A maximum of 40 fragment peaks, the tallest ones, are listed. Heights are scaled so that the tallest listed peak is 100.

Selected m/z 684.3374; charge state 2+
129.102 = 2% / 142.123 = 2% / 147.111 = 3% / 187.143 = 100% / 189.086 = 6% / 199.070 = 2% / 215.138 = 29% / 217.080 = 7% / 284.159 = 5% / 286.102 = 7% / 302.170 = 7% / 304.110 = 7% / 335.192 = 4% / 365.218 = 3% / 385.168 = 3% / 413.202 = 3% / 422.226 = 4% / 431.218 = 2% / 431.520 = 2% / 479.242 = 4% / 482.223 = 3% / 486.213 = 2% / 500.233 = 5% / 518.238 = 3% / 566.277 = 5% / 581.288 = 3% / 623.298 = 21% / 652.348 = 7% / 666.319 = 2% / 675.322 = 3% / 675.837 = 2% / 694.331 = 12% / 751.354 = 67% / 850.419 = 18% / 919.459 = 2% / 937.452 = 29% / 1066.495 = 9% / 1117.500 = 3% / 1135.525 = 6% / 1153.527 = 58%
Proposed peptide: TISESVGAGSGSSTK
ID confidence: high, 99%
Chemical formula: C54H94N16O25
Monoisotopic mass: 1366.6576 Da
Mass error: +1.9 ppm
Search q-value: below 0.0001
From protein: BCAS3 WD40 domain-containing protein (CELE_F56C9.10, A0A486WY26)
Protein positions: 446-460
Protein's organism: Caenorhabditis elegans
Measured neutral mass: 1366.660 Da
Assignments:
mz,ion
147.11,y1
335.19,y3
422.23,y4
479.24,y5
566.28,y6
623.30,y7
694.33,y8
751.35,y9
850.42,y10
937.45,y11
1066.50,y12
1153.53,y13
215.14,b2
302.17,b3
431.22,b4
518.24,b5
129.10,y1-H2O
919.46,y11-H2O
1135.53,y13-H2O
284.16,b3-H2O
413.20,b4-H2O
500.23,b5-H2O
187.14,a2
675.32,precursor-H2O++
189.09,int(ST)
199.07,int(SE-H2O)
217.08,int(SE)
286.10,int(SES-H2O)
304.11,int(SES)

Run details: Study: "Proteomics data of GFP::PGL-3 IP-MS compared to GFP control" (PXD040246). Origin (species): Caenorhabditis elegans. The sample: material: embryos; treatment: heat stress (26 °C); extract: GFP-Trap immunoprecipitation. The sample was digested using trypsin. For these measurements the instrument was Orbitrap Exploris 480 and fragmentation was done by HCD.